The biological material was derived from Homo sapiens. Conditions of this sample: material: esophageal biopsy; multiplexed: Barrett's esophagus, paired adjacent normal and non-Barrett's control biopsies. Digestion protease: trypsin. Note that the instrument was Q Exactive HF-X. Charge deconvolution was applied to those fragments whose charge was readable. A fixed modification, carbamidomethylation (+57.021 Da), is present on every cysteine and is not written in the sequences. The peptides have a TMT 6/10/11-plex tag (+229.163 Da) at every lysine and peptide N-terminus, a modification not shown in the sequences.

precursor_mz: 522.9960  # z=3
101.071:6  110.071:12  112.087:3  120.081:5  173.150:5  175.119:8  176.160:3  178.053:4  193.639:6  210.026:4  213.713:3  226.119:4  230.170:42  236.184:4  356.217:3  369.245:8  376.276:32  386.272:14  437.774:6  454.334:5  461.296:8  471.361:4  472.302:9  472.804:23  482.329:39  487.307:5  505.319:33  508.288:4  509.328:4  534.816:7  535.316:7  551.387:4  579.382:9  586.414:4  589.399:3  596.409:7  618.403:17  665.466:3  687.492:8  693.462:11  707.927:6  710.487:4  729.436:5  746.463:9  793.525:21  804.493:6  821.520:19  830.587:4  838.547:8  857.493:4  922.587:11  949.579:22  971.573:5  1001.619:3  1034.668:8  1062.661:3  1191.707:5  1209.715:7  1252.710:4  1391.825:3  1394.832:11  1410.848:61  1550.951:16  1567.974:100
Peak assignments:
Imm-Q 101.07
Imm-R-17 112.09
b1(2+) 193.64
tag ion 230.17
y1 376.28
b1 386.27
a2 471.36
b2-17 482.33
y2-18 487.31
y2 505.32
y7(2+) 534.82
y7(2+)+i 535.32
b3-17 579.38
b3 596.41
y3 618.40
a4 665.47
b4 693.46
y4-17 729.44
y4 746.46
a5 793.53
b5-17 804.49
b5 821.52
y5-17 857.49
b6 949.58
y6 971.57
a7 1034.67
b7 1062.66
b8 1191.71
Candidate: RLPPQQIEK [very high]
Matched intensity: 48%
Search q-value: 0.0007
Organism: Homo sapiens